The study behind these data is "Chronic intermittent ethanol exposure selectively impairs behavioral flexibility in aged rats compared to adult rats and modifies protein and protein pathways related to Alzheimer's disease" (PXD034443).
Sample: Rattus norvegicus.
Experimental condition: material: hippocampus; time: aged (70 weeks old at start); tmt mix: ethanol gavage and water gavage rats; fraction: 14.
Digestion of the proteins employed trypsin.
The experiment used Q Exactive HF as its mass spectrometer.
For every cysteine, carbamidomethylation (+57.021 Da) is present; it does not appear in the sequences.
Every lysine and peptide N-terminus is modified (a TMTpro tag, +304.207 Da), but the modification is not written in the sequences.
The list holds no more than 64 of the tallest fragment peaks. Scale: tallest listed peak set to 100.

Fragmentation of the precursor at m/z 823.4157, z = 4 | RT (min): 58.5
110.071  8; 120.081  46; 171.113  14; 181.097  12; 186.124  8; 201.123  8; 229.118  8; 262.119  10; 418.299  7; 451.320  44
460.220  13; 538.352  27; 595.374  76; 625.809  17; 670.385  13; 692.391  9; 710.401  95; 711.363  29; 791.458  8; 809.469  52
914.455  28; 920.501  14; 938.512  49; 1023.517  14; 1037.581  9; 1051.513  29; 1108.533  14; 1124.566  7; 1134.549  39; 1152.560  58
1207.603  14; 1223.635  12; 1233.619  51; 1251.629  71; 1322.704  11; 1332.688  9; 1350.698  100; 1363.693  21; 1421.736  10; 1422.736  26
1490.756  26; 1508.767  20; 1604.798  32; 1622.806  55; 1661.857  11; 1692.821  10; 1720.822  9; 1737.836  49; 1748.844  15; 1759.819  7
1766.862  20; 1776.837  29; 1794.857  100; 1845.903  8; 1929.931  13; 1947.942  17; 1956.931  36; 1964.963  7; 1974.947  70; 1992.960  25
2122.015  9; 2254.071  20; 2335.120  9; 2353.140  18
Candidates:
1. LHDEDHTVVASNN[Deamidated]GPTFNVEVDGSK (confidence 85%)
2. LHDEDHTVVASN[Deamidated]NGPTFNVEVDGSK (confidence 5%)
The doubt is over which residue is modified.
Matched intensity: 85%; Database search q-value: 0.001; Measured neutral mass: 3289.634 Da; Order not fixed by the main ion series: H2-D3, E4-D5, P15-T16, F17-N18
Matched peaks (best match): 1350.698: b9, 1794.857: b14, 710.401: y4, 595.374: y3, 1251.629: b8, 1974.947: b16-18, 1152.560: b7, 1622.806: b12, 809.469: y5, 1233.619: b8-18, 1737.836: b13, 938.512: y6, 120.081: imm F, 451.320: y1, 1134.549: b7-18, 1604.798: b12-18, 1776.837: b14-18, 1051.513: b6, 914.455: b5, 538.352: y2, 1490.756: b11-18, 1992.960: b16, 2254.071: b18, 1508.767: b11, 1766.862: a14, 2353.140: b19, 171.113: internal VA, 1023.517: a6, 920.501: y6-18, 670.385: b3, 460.220: internal PTFN, 1223.635: a8, 1322.704: a9, 262.119: internal FN, 1421.736: b10, 1332.688: b9-18, 692.391: y4-18, 1720.822: b13-17, 1037.581: y7, 2122.015: b17-18, 2335.120: b19-18, 110.071: imm H, 791.458: y5-18, 229.118: internal VE, 201.123: internal TV, 1124.566: a7, 418.299: b1, 1964.963: a16